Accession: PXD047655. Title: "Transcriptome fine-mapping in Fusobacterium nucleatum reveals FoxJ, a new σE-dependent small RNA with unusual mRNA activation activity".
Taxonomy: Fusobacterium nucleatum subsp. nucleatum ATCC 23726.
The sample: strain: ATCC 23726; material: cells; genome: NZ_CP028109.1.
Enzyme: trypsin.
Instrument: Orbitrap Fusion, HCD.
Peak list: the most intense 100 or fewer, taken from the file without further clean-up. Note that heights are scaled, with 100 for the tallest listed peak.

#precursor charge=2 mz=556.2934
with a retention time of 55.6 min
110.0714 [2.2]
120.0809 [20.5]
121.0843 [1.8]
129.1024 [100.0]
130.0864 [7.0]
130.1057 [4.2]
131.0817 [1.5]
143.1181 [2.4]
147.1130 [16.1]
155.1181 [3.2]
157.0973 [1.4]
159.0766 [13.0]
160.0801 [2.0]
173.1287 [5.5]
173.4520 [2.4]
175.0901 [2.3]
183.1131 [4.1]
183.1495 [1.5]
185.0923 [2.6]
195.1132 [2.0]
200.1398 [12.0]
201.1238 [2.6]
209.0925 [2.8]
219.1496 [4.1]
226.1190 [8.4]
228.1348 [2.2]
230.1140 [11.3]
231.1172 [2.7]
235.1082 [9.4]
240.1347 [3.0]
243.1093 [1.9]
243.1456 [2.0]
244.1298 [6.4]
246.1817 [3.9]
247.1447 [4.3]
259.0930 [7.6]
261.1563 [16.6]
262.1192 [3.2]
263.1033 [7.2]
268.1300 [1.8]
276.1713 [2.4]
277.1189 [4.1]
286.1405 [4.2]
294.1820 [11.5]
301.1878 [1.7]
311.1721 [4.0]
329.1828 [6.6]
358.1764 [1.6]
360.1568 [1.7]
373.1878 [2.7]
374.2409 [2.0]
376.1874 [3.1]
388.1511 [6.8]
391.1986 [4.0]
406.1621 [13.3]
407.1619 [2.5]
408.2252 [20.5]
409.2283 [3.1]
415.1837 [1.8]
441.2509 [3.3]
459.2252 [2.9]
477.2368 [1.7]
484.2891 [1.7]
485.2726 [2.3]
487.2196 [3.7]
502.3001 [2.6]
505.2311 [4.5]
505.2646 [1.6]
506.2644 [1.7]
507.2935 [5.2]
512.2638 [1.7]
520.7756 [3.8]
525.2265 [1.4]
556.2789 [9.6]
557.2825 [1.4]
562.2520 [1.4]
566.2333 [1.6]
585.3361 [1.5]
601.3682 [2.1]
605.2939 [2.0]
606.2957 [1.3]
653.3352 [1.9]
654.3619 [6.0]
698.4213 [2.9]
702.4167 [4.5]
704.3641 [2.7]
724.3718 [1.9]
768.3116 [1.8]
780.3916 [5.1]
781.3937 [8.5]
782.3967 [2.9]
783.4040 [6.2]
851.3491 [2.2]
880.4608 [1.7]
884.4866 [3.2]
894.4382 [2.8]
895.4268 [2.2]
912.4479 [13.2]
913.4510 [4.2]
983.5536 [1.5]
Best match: AKEEFVFNK
Conf.: almost certain, 99%
Could also be: none
Mods: none; Elemental formula: C52H78N12O15; Theoretical neutral mass: 1110.5710 Da; Explained intensity: 58%; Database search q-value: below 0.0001; Protein's organism: Fusobacterium nucleatum; Precursor neutral mass: 1110.572 Da; Stretches of unproven order: none
What each peak is:
- y1, 147.1130
- y2, 261.1563
- y3, 408.2252
- y4, 507.2935
- y5, 654.3619
- y6, 783.4040
- y7, 912.4479
- y8^2, 520.7756
- b2, 200.1398
- b3, 329.1828
- b5, 605.2939
- b6, 704.3641
- y1-H2O, 129.1024
- y1-NH3, 130.0864
- y2-H2O, 243.1456
- y2-NH3, 244.1298
- y3-NH3, 391.1986
- y7-H2O, 894.4382
- y7-NH3, 895.4268
- y8-NH3^2, 512.2638
- b2-NH3, 183.1131
- b3-H2O, 311.1721
- a3, 301.1878
- int(EFV-H2O), 358.1764
- int(EFV), 376.1874
- int(EEF-H2O), 388.1511
- int(EEF), 406.1621
- int(EEFV), 505.2311
- imm. F, 120.0809
- imm. F iso1, 121.0843
- y1-H2O iso1, 130.1057
- int(EEF) iso1, 407.1619
- y3 iso1, 409.2283
- b5 iso1, 606.2957
- y7 iso1, 913.4510